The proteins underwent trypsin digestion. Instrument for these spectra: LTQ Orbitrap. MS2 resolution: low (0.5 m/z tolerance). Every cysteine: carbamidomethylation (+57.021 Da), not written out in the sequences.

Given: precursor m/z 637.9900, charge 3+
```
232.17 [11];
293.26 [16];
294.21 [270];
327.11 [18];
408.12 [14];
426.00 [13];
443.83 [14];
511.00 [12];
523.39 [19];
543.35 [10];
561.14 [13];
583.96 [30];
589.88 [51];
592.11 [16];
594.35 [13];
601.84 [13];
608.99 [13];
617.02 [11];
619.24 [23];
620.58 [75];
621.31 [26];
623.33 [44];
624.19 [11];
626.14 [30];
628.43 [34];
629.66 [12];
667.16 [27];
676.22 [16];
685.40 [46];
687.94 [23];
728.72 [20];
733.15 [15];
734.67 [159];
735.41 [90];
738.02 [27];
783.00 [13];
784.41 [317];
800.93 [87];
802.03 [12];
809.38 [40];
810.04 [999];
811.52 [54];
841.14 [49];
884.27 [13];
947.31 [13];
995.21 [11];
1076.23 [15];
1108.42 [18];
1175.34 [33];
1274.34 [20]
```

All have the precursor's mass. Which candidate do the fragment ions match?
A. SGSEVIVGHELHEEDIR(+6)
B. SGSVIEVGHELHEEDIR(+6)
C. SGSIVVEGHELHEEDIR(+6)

(C)
b and y ions matched to peaks: 13 for A, 15 for B and 18 for C.

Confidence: 0.99
Peak annotations:
810.04: b15++
784.41: y13++
294.21: y2
734.67: y12++
800.93: b15-H2O++
841.14: y14++
685.40: y11++
623.33: b12++
667.16: y5
687.94: b13++